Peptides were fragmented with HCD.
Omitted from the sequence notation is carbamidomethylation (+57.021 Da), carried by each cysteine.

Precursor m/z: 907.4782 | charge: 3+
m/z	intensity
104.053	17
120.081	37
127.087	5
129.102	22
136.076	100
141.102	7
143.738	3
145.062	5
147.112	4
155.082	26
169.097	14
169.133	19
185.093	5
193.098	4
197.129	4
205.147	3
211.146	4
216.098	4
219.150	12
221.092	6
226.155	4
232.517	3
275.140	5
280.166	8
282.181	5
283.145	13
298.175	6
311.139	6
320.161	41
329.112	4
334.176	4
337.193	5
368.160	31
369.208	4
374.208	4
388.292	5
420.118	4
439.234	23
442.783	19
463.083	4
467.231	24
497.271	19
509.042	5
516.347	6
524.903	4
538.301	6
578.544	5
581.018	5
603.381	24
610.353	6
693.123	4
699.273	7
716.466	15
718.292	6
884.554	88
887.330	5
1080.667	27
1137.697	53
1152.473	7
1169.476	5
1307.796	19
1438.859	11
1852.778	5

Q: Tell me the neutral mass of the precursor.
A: From (m/z − 1.00728) × 3 we get 2719.413 Da.

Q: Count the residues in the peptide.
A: Peptide length = 27 residues.

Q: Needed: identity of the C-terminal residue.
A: Lysine (K)

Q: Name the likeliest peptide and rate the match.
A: VGYFVSGCDPSIMGIGPVPAISGALKK (prob. 99%)

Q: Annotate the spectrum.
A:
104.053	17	immonium M
120.081	37	immonium F
127.087	5	GP-CO internal
129.102	22	a2
136.076	100	immonium Y
141.102	7	PA-CO internal
143.738	3	n/a
145.062	5	SG internal
147.112	4	y1
155.082	26	GP internal
169.097	14	PA internal
169.133	19	PV-CO internal
185.093	5	PS internal
193.098	4	GY-CO internal
197.129	4	PV internal
205.147	3	n/a
211.146	4	n/a
216.098	4	SGA internal
219.150	12	n/a
221.092	6	GY internal
226.155	4	n/a
232.517	3	n/a
275.140	5	n/a
280.166	8	PSI-H2O internal
282.181	5	PAI internal
283.145	13	YF-CO internal
298.175	6	PSI internal
311.139	6	YF internal
320.161	41	b3
329.112	4	n/a
334.176	4	FVS internal
337.193	5	n/a
368.160	31	GYF internal
369.208	4	n/a
374.208	4	n/a
388.292	5	y3
420.118	4	SGCD internal
439.234	23	a4
442.783	19	y9++
463.083	4	n/a
467.231	24	b4
497.271	19	PAISGA internal
509.042	5	n/a
516.347	6	y5
524.903	4	n/a
538.301	6	n/a
578.544	5	n/a
581.018	5	n/a
603.381	24	y6
610.353	6	n/a
693.123	4	n/a
699.273	7	n/a
716.466	15	y7
718.292	6	n/a
884.554	88	y9
887.330	5	n/a
1080.667	27	y11
1137.697	53	y12
1152.473	7	n/a
1169.476	5	b11
1307.796	19	y14
1438.859	11	y15
1852.778	5	n/a

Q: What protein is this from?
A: 3-ketoacyl-CoA thiolase, mitochondrial (ACAA2, P42765), residues 280 to 306.

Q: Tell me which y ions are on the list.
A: y1, y3, y5, y6, y7, y9, y11, y12, y14 and y15.

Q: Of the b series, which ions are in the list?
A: b3, b4 and b11.

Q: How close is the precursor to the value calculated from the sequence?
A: Theoretical m/z 907.4765; mass error +1.9 ppm.